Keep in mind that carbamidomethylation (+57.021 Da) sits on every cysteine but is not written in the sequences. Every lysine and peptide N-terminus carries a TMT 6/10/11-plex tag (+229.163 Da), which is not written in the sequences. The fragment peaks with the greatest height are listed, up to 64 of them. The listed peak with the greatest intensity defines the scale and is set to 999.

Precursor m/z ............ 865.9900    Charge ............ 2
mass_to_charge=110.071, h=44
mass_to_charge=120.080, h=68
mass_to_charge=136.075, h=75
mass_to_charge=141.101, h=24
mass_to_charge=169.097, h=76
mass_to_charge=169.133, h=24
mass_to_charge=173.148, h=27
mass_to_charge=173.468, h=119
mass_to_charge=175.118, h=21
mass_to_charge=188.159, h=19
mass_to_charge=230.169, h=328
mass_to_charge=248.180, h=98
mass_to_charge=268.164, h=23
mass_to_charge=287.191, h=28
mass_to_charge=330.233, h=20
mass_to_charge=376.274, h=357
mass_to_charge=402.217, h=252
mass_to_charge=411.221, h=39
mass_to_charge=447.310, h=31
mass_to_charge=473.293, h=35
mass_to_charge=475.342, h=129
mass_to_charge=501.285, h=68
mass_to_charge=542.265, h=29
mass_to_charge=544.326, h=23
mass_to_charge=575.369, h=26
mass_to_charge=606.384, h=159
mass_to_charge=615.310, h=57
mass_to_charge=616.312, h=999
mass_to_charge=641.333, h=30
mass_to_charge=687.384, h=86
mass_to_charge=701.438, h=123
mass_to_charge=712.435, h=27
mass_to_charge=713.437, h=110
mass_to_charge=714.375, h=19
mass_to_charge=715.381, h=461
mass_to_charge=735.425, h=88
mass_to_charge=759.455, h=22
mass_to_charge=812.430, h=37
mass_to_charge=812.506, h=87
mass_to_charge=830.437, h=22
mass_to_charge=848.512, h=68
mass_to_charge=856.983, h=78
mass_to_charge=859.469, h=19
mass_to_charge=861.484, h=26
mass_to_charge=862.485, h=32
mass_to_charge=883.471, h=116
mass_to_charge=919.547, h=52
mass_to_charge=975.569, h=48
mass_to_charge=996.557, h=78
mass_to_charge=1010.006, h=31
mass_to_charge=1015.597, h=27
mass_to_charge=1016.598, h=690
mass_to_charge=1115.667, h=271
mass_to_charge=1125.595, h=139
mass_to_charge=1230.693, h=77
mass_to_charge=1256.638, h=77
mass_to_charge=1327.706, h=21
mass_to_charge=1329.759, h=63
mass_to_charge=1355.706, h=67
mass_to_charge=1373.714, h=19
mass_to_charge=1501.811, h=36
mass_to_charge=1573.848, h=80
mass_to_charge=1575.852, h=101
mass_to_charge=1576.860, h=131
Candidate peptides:
* GDVDVPALEMVK (prob. 0.99)
Modified residues: only the fixed ones
Monoisotopic mass: 1729.9690 Da
Mass error: -2.1 ppm
Intensity explained: 76%
Backbone bonds with an ion: 11 of 11
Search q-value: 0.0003
Source protein: 5-methyltetrahydropteroyltriglutamate--homocysteine S-methyltransferase (CTHT_0023250, G0S4R4)
Species: Chaetomium thermophilum
Fragment matches: {"b4": 616.31, "y7": 1016.60, "b5": 715.38, "y1": 376.27, "whole tag": 230.17, "y8": 1115.67, "b2": 402.22, "y3": 606.38, "b9": 1125.60, "y2": 475.34, "b7": 883.47, "y4": 735.43, "a5": 687.38, "b8": 996.56, "prec-H2O^2": 856.98, "b10": 1256.64, "y9": 1230.69, "internal PA": 169.10, "y5": 848.51, "b3": 501.29, "b11": 1355.71, "y10": 1329.76, "y6": 919.55, "internal VDVP": 411.22, "b6": 812.43, "a3": 473.29, "internal PALEMV": 641.33, "internal PALEM": 542.27, "b1": 287.19, "internal PA-CO": 141.10, "internal VPA": 268.16, "a11": 1327.71}

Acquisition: Species sampled: Thermochaetoides thermophila. Sample details: strain: CGMCC 3.17990; material: mycelium; medium: CCM medium; time: 3 days growth; temperature: 30, 50 and 55 °C mixed in one TMT set; fraction: 13. The proteins were cleaved with trypsin. MS2 spectra: HCD, acquired on Q Exactive Plus.